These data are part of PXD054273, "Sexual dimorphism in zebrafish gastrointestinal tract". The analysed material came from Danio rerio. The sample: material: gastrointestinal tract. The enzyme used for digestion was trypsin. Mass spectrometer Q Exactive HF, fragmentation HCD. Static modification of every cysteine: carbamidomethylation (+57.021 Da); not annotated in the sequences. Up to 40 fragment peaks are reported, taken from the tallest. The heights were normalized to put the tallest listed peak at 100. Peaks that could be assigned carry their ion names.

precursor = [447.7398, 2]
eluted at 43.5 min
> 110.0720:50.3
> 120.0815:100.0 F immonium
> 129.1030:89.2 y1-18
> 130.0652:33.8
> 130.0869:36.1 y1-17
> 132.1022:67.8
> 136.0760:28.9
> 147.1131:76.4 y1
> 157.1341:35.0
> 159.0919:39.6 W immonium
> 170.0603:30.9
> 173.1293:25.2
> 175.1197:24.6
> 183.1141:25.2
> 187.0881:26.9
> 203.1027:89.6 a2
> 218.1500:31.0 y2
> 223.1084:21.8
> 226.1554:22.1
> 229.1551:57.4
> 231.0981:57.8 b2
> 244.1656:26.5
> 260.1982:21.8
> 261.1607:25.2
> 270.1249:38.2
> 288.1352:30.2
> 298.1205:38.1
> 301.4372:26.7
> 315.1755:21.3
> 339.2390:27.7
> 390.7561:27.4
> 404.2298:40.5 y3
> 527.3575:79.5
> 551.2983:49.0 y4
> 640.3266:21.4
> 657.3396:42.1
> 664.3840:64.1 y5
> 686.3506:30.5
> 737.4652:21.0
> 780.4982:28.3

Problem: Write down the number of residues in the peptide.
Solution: 7 residues.

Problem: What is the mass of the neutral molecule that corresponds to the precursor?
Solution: A neutral mass of 893.465 Da follows from (m/z − 1.00728) × 2.

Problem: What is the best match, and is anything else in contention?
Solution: TEIFWAK (prob. 99%)